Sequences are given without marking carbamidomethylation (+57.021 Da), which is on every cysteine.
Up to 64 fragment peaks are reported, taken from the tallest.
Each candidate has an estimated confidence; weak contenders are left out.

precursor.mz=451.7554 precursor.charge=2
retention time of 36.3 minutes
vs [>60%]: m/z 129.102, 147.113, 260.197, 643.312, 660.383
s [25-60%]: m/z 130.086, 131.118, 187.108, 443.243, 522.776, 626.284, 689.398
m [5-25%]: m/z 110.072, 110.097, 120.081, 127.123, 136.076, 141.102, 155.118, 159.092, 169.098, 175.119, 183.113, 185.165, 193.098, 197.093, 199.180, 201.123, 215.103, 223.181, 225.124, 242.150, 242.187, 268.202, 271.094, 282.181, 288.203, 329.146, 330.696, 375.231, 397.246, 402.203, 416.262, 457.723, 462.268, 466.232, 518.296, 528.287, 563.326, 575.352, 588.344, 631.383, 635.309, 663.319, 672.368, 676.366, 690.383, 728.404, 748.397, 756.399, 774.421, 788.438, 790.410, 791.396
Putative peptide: [+26.0157]-KLEMDLK
Match confidence: highly likely, 90%
Lower-ranked matches: n/a
Mods: an acetaldehyde adduct on the N-terminus; Backbone bonds with an ion: 6 of 6; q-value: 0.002; Protein: Myosin-9 (Myh9, Q8VDD5); Location: 1614-1620; Order not shown by the fragments: none
Assigned peaks: 147.11 (y1 +K), 260.20 (y2 +L), 635.31 (y5 +EMD), 748.40 (y6 +L), 155.12 (b1 +[+26.0157]-K), 268.20 (b2 +L), 397.25 (b3 +E), 528.29 (b4 +M), 643.31 (b5 +D), 756.40 (b6 +L), 129.10 (y1-H2O), 130.09 (y1-NH3), 242.19 (y2-H2O), 626.28 (b5-NH3), 127.12 (a1), 728.40 (a6), 443.24 (precursor-NH3^2+)

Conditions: Species of origin: Mus musculus. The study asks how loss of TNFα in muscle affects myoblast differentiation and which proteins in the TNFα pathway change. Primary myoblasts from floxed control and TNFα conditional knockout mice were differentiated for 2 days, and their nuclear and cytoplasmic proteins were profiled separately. Sample conditions: material: primary myoblasts; genotype: floxed control (Tnf flox); time: 2 days differentiation; extract: nuclear protein fraction. Digestion enzyme: trypsin. Instrument: Orbitrap Exploris 480 (fragmentation by HCD).